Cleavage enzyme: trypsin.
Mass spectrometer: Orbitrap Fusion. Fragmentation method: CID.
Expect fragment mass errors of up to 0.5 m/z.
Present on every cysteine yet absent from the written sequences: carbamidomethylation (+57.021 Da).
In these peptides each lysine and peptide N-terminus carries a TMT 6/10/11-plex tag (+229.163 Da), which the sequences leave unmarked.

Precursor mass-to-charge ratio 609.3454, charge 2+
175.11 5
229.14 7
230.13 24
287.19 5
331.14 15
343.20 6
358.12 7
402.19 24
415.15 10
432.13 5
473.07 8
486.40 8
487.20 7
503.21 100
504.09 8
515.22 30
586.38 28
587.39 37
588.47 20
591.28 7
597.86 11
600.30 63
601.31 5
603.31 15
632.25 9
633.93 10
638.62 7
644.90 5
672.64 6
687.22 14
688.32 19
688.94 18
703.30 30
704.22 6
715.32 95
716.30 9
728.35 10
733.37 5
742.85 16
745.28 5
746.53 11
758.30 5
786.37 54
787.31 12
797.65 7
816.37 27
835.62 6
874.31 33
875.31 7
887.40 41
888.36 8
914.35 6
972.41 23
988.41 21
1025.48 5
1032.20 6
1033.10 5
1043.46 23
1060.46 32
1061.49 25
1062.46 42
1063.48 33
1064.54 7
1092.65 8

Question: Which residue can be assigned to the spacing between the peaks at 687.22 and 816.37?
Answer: With a residue mass of 129.04, glutamate (E) matches the gap of 129.15.

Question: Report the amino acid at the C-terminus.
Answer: The residue is arginine (R).

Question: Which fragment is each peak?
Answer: 503.21 = y4+ | 715.32 = b5+ | 786.37 = b6+ | 887.40 = b7+ | 816.37 = y7+ | 402.19 = b2+ | 1043.46 = b8+ | 331.14 = y2+ | 687.22 = y6+ | 787.31 = b6+ 13C | 415.15 = y3-NH3+ | 716.30 = b5+ 13C | 504.09 = y4+ 13C | 888.36 = b7+ 13C | 758.30 = a6+ | 432.13 = y3+ | 175.11 = y1+ | 1025.48 = b8-H2O+

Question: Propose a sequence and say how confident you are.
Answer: ATESPATRR
ID confidence: very likely

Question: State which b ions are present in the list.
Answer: b2, b5, b6, b7 and b8.

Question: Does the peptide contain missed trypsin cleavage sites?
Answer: 1 left uncut: after R8.

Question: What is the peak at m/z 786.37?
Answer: m/z 786.37 is b6+: the first 6 residues (ATESPA), charge 1+.